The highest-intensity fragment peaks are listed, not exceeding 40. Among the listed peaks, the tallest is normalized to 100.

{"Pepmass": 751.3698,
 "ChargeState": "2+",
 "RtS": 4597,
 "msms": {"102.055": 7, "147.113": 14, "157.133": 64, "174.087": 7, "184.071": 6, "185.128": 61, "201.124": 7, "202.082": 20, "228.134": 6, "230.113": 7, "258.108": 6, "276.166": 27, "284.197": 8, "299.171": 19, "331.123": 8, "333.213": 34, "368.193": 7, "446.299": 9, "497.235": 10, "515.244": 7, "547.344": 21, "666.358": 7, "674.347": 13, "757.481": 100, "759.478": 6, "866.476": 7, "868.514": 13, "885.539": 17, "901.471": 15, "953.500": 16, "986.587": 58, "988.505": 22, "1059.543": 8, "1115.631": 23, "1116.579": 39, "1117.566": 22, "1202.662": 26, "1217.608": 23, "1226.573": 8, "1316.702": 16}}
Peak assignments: y2 at 276.166, y5 at 666.358, y7 at 866.476, y8 at 953.500, y9 at 1116.579, b3 at 258.108, b11 at 1226.573, a3 at 230.113, imm(E) at 102.055
Possible identities:
  AGEQYSTVFKDTR	probable, 90%
PTMs: none; Chemical formula: C65H100N18O23; Mass error: +2.8 ppm; Share of listed intensity explained: 16%; Cleavages seen: 6 of 12; Protein match: Solute-binding component of ABC transporter (RL3617, Q1MD71); Position in protein: 277-289; Taxon: Rhizobium johnstonii; Precursor neutral mass: 1500.725 Da

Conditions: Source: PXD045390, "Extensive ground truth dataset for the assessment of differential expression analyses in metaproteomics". The sample was digested using trypsin. How were the spectra acquired? On Orbitrap Exploris 480, using HCD.